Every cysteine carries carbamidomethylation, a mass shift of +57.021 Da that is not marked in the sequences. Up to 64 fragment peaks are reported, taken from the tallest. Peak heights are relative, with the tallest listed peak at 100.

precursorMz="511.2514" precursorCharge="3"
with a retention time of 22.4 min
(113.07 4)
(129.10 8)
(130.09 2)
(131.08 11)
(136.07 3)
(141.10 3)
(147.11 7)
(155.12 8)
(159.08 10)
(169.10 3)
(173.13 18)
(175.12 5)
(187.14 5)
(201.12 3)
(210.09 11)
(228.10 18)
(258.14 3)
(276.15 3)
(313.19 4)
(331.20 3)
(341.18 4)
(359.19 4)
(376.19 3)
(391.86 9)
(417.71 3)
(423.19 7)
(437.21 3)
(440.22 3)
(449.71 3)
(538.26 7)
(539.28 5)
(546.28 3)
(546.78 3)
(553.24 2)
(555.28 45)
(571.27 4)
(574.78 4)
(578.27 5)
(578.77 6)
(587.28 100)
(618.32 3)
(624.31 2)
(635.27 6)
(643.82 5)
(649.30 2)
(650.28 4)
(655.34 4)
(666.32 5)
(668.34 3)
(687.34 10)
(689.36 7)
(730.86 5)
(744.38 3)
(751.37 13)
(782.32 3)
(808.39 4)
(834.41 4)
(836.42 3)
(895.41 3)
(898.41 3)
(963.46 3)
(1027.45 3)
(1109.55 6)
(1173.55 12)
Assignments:
mz,ion
228.10,b3-H2O
1173.55,b12
131.08,a2
159.08,b2
687.34,y13++
129.10,y1-H2O
147.11,y1
730.86,y14++
643.82,y12++
341.18,y3-H2O
359.19,y3
130.09,y1-NH3
What it could be:
1) ASSAVVDSDLDIDPK (90%)
Mods: none
Calculated monoisotopic mass: 1530.7413 Da
Precursor error: -5.8 ppm
Explained intensity: 21%
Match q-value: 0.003
Stretches of unproven order: A4-I12, D13-P14

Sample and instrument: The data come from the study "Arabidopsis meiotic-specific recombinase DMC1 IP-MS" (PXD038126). The sample originates from Arabidopsis thaliana. Conditions of this sample: treatment: anti-FLAG immunoprecipitation. Digestion was done with trypsin. These are HCD spectra acquired on Orbitrap Fusion Lumos.